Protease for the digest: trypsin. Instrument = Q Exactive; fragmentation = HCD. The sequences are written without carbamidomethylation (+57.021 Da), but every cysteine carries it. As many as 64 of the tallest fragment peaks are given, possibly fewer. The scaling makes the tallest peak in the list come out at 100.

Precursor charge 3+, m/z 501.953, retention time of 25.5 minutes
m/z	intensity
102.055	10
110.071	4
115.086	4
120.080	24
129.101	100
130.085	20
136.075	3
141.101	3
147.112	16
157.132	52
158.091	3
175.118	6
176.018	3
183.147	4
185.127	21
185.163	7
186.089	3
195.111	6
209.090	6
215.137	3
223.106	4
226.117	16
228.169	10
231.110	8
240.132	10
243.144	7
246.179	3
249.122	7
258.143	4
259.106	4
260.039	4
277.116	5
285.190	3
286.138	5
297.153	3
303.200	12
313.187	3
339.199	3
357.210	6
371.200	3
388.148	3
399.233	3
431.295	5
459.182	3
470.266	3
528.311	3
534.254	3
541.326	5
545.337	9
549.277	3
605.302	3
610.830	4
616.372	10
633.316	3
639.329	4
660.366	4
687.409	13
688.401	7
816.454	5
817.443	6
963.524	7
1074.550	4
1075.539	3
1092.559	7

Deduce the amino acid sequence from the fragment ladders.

The neutral mass is 1502.837 Da for the 3+ precursor at m/z 501.953.

The y series is read from the C-terminus and starts from water plus a proton (19.018):
y1 147.112: +128.094 = K
y2 246.179: +99.067 = V
y3 303.200: +57.021 = G
y4 431.295: +128.095 = K
y5 545.337: +114.042 = N
y6 616.372: +71.035 = A
y7 687.409: +71.037 = A
y8 816.454: +129.045 = E
y9 963.524: +147.070 = F
y10 1092.559: +129.035 = E
Intact peptide (MH+) less the final y ion: 411.29 = an unassigned stretch

b series, N-terminal residue first, counted from a proton (1.007):
b2 185.127: +184.120 = perhaps A + L/I (order unknown)
b 541.326: +356.199 = an unassigned stretch
b 688.401: +147.075 = F
b 817.443: +129.042 = E

Across the two ladders, b 185.127 to the complement of y 1092.559: 227.17 = perhaps K + V (order unknown)

Together the steps give [184.120][227.17]EFEAANKGVK, with each open stretch written as its mass.

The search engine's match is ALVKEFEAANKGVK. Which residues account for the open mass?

The gap of 184.120 is AL, calculated 184.121.
The gap of 227.17 is VK, calculated 227.163.
Peptide mass: 1502.846 Da (calculated).

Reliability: very strong, 99%
Fragment annotation: 102.055 (immonium E), 120.080 (immonium F), 129.101 (y(1)-H2O), 130.085 (y(1)-NH3), 147.112 (y(1)), 157.132 (a(2)), 185.127 (b(2)), 228.169 (y(2)-H2O), 240.132 (int(KE-H2O)), 243.144 (int(NK)), 246.179 (y(2)), 249.122 (int(EF-CO)), 258.143 (int(KE)), 259.106 (int(EF-H2O)), 277.116 (int(EF)), 285.190 (y(3)-H2O), 303.200 (y(3)), 339.199 (int(VKE-H2O)), 357.210 (int(VKE)), 371.200 (int(ANKG)), 399.233 (int(NKGV)), 431.295 (y(4)), 528.311 (y(5)-NH3), 534.254 (int(KEFE)), 541.326 (b(5)), 545.337 (y(5)), 610.830 (y(11)^2), 616.372 (y(6)), 660.366 (y(12)^2), 687.409 (y(7)), 688.401 (b(6)), 816.454 (y(8)), 817.443 (b(7)), 963.524 (y(9)), 1074.550 (y(10)-H2O), 1075.539 (y(10)-NH3), 1092.559 (y(10))